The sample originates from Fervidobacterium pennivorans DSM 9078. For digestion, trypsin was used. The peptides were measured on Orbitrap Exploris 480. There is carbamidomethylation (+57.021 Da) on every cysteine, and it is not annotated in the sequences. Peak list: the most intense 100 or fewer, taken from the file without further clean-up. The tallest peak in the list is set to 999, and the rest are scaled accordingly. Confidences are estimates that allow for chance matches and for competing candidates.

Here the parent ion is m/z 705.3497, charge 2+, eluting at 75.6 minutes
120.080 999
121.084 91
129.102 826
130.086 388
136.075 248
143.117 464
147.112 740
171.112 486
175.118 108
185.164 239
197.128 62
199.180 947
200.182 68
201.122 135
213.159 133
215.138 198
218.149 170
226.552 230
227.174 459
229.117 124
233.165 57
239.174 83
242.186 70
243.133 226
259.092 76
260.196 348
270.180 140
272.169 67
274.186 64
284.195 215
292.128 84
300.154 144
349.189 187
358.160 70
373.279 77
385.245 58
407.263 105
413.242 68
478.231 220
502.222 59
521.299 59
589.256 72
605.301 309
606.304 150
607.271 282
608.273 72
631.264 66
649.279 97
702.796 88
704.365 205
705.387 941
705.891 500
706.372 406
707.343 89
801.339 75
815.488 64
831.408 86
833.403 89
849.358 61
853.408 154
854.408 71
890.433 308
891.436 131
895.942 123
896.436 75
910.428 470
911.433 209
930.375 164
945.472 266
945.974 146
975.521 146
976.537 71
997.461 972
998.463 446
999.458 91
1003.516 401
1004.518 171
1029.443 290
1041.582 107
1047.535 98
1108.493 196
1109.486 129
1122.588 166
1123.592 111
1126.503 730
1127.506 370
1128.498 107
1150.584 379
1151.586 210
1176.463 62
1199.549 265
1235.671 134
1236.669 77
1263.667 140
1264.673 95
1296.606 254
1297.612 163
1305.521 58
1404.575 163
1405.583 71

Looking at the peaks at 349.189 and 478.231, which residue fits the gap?
With a residue mass of 129.043, glutamate (E) matches the gap of 129.042.

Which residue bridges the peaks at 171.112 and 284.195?
Between the peaks lies a gap of 113.083, matching leucine or isoleucine (L/I), for which the residue mass is 113.084.

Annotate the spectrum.
147.112 = y1+ +K, 218.149 = y2+ +A, 349.189 = y3+ +M, 478.231 = y4+ +E, 607.271 = y5+ +E, 853.408 = y7+ +FV, 910.428 = y8+ +G, 997.461 = y9+ +S, 1126.503 = y10+ +E, 1296.606 = y12+ +GI, 171.112 = b2+ +LG, 284.195 = b3+ +I, 413.242 = b4+ +E, 129.102 = y1-H2O+, 130.086 = y1-NH3+, 201.122 = y2-NH3+, 589.256 = y5-H2O+, 1108.493 = y10-H2O+, 143.117 = a2+, 385.245 = a4+, 215.138 = internal IE-CO, 229.117 = internal VE, 243.133 = internal IE, 259.092 = internal EE, 292.128 = internal SGF, 300.154 = internal GIE, 358.160 = internal VEE, 120.080 = immonium F, 121.084 = immonium F M+1, 608.273 = y5+ M+1, 854.408 = y7+ M+1, 911.433 = y8+ M+1, 998.463 = y9+ M+1, 999.458 = y9+ M+2, 1127.506 = y10+ M+1, 1297.612 = y12+ M+1

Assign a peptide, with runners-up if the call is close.
LGIESGFVEEMAK (99%)

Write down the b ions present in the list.
b2, b3 and b4.

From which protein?
Dihydroorotate dehydrogenase family protein (Ferpe_0840, H9UBR3), residues 167 to 179.

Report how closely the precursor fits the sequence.
Taking 705.3527 as the calculated m/z, the error equals -4.2 ppm.

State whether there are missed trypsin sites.
No site was missed.